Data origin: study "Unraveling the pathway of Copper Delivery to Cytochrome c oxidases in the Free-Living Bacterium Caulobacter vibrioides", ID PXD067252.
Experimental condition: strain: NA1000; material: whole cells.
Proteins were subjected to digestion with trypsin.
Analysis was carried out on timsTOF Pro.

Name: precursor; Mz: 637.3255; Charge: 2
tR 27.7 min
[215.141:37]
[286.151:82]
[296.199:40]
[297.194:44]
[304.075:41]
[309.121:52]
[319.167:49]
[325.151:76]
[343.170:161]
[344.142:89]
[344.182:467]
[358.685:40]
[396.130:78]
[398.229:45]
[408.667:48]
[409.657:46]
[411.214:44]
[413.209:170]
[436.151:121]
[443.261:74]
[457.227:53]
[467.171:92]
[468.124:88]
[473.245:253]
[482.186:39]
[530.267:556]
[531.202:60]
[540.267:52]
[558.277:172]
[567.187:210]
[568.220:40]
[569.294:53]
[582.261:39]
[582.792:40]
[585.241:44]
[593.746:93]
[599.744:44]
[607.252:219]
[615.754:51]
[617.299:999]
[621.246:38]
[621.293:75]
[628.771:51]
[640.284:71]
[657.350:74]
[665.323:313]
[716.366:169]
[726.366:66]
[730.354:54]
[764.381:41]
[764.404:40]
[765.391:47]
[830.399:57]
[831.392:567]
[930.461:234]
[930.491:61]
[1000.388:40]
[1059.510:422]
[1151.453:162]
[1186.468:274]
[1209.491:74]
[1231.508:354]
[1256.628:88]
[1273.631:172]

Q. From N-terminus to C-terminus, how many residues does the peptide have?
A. Length: 13 residues.

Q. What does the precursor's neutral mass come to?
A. 1272.636 Da = 2 × (m/z − 1.00728).

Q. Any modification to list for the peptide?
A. Yes, it has deamidation on N5.

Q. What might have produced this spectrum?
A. {"TLEVN(deam)VSGPGSGR": "99%"}

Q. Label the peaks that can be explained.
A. b2+ 215.141; y3+ 319.167; internal EVN(deam) 344.142; b3+ 344.182; y8++ 358.685; y10-NH3++ 457.227; y5+ 473.245; y6+ 530.267; b5-H2O+ 540.267; b5+ 558.277; y7+ 617.299; b6+ 657.350; y8+ 716.366; b7-H2O+ 726.366; y9+ 831.392; y10+ 930.461; y11+ 1059.510; p+ 1273.631

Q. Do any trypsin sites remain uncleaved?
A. It has none.

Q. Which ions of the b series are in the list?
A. b2, b3, b5 and b6.

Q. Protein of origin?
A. Small ribosomal subunit protein uS11 (rpsK, B8H4F7), residues 81 to 93.

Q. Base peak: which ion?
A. Assignment for m/z 617.299: y7+, i.e. the last 7 residues (SGPGSGR), charge 1+.